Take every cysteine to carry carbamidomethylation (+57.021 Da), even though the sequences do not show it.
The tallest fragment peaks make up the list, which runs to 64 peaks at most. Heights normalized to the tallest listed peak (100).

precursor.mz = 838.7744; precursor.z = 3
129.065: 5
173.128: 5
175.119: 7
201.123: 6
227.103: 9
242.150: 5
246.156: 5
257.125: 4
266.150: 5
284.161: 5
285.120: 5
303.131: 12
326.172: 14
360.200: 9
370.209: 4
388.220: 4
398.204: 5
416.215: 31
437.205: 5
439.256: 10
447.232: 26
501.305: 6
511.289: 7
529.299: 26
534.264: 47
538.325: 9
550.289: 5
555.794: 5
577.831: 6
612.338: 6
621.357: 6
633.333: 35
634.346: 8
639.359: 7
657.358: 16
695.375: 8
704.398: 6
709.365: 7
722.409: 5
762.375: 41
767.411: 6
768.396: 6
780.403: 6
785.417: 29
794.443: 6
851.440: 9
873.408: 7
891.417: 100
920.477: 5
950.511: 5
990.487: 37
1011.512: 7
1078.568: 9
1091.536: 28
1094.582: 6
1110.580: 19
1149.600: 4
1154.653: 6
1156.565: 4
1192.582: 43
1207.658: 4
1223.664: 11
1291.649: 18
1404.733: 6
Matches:
1) SSQLLQQPEVIVTTVEEVSSNAR, 0.99
Elemental formula: C106H180N30O40 | Intensity explained: 83% | Bonds covered: 19 of 22 | Precursor neutral mass: 2513.301 Da
Fragment matches:
173.128 int VT-CO
175.119 y1
201.123 int VT
227.103 int PE
242.150 int QL
246.156 y2
257.125 int QQ
285.120 b3-H2O
303.131 b3
326.172 int PEV
360.200 y3
370.209 int LQQ
388.220 a4
398.204 b4-H2O
416.215 b4
437.205 y8-H2O 2+
439.256 int PEVI
447.232 y4
501.305 a5
511.289 b5-H2O
529.299 b5
534.264 y5
538.325 int PEVIV
633.333 y6
657.358 b6
762.375 y7
767.411 b7-H2O
768.396 b7-NH3
785.417 b7
873.408 y8-H2O
891.417 y8
920.477 y17-H2O 2+
990.487 y9
1011.512 b9
1091.536 y10
1110.580 b10
1192.582 y11
1223.664 b11
1291.649 y12
1404.733 y13

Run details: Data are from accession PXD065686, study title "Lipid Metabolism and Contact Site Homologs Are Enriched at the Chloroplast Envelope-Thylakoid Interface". Biological source: Lathyrus oleraceus. The study asks how lipids move from the chloroplast envelope to the thylakoid membrane, testing for direct membrane contacts. Pea chloroplast membranes were split into inner envelope and thylakoid fractions and then separated on continuous sucrose gradients. Serial gradient fractions were profiled by proteomics to find proteins enriched in an intermediate-density membrane population. Sample details: material: chloroplast membrane fraction; extract: sucrose gradient membrane fraction, in-gel tryptic digest. Peptides were produced with trypsin as the protease. Mass spectrometer: Orbitrap Eclipse.